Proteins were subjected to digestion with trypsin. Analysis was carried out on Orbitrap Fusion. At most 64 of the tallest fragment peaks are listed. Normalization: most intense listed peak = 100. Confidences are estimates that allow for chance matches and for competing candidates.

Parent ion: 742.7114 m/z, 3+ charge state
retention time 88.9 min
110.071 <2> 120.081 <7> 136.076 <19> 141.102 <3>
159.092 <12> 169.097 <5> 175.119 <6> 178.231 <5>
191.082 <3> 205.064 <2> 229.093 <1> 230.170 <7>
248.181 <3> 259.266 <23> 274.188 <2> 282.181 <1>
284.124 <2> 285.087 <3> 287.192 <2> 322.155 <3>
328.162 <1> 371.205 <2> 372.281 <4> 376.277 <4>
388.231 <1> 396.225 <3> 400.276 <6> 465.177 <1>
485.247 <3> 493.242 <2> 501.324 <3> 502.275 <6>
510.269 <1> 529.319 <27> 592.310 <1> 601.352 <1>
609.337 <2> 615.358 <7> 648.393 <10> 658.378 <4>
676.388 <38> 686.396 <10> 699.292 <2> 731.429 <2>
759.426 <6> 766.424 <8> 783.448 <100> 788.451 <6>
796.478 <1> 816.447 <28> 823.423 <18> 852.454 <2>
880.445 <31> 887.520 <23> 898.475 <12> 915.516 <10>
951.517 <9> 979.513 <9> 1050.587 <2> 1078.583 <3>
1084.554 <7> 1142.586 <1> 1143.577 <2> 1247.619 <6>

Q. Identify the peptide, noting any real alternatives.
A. (+229.16)-GLEFM(+15.99)GVYWDPALNNVR 99%

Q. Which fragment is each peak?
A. F immonium 120.081 | Y immonium 136.076 | int. PA-CO 141.102 | W immonium 159.092 | int. PA 169.097 | y1 175.119 | int. M(+15.99)G 205.064 | int. NN 229.093 | cleaved tag 230.170 | y2 274.188 | int. PAL 282.181 | int. DPA 284.124 | b1 287.192 | int. NNV 328.162 | y3-NH3 371.205 | a2 372.281 | y3 388.231 | int. PALN 396.225 | b2 400.276 | int. YWD 465.177 | y4-NH3 485.247 | a3 501.324 | y4 502.275 | int. PALNN 510.269 | b3 529.319 | int. PALNNV 609.337 | y5 615.358 | a4 648.393 | b4-H2O 658.378 | b4 676.388 | y6 686.396 | b5-CH4SO 759.426 | y7-NH3 766.424 | y7 783.448 | b6-CH4SO 816.447 | b5 823.423 | a6 852.454 | b6 880.445 | y8 898.475 | b7-CH4SO 915.516 | a7 951.517 | b7 979.513 | b8-CH4SO 1078.583 | y9 1084.554 | b8 1142.586 | y10 1247.619